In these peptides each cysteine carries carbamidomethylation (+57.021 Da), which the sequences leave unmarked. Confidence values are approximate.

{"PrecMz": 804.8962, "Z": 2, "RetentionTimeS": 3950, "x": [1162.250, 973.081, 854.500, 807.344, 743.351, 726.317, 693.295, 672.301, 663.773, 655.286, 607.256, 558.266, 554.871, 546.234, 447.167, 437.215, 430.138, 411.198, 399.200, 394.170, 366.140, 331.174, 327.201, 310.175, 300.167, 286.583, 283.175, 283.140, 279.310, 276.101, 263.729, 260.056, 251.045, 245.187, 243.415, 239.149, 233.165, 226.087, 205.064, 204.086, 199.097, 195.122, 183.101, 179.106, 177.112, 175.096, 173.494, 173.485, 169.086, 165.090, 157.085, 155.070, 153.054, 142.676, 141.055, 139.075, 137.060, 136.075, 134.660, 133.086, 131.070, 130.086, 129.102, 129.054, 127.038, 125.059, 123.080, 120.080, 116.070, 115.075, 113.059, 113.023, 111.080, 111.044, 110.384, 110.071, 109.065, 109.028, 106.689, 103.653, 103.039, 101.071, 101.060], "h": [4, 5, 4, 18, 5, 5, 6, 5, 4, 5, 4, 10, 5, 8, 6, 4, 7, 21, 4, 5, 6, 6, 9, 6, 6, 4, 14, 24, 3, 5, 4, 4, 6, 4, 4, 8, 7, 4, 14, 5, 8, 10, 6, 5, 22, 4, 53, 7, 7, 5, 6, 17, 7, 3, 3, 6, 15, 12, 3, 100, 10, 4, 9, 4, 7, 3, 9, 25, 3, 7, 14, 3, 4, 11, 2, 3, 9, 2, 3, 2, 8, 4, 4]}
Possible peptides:
1) M(+15.99)GAGNVFNPGQQFIL (0.75)
2) anything else (0.25)
Assigned peaks:
245.187,y2
205.064,b2
276.101,b3
447.167,b5
546.234,b6
693.295,b7
807.344,b8
430.138,b5-NH3
743.351,b8-CH4SO
101.071,Q immonium
120.080,F immonium

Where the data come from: Digested with trypsin. Instrument used: Orbitrap Fusion. Fragmentation used: HCD.